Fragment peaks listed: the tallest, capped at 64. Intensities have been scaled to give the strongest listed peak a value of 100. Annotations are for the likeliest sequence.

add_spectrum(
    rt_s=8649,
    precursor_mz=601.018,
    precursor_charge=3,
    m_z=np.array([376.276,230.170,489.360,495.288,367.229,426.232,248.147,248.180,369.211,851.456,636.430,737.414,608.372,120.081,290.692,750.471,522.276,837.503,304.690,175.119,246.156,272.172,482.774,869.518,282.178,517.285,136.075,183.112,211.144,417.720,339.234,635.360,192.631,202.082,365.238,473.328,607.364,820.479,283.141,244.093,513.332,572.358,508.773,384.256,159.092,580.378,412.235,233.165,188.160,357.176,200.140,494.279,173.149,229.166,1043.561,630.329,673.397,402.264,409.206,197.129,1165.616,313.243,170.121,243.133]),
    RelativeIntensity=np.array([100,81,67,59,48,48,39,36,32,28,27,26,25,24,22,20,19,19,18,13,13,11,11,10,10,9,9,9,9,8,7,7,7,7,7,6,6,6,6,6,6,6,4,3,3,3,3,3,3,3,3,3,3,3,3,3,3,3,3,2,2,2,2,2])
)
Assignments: 376.276 -> y1, 230.170 -> tag ion, 489.360 -> y2, 495.288 -> b2, 367.229 -> b1, 426.232 -> b5²⁺, 248.147 -> b2²⁺, 369.211 -> b4²⁺, 851.456 -> b5, 636.430 -> y3, 737.414 -> b4, 608.372 -> b3, 120.081 -> imm(F), 750.471 -> y4, 837.503 -> y5, 304.690 -> b3²⁺, 482.774 -> b6²⁺, 517.285 -> b7-H2O²⁺, 417.720 -> b5-NH3²⁺, 339.234 -> a1, 202.082 -> int(SN), 820.479 -> y5-NH3, 244.093 -> int(EN), 580.378 -> a3, 357.176 -> int(LEN), 1165.616 -> b8, 243.133 -> int(LE)
Peptide: (+229.16)-HQLENLSNFIK(+229.16), 99%
Modified residues: a TMT 6/10/11-plex tag on the N-terminus and a TMT 6/10/11-plex tag on K11 | Calculated mass: 1800.0300 Da | Matched intensity: 73% | Cleavages seen: 10 of 10 | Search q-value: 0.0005 | From protein: Calponin-2 (CNN2, Q99439) | Peptide ends: one end was not made by the enzyme | Order taken from the database: none

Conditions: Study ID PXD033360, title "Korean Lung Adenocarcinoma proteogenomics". The sample comes from Homo sapiens. Experimental condition: material: lung tissue; clinical group: never-smoker lung adenocarcinoma without EGFR or ALK alteration; extract: tryptic peptides, high-pH reversed-phase fraction, global proteome; fraction: 11. Proteins were digested with trypsin. The instrument in this experiment was Q Exactive; ions were fragmented by HCD.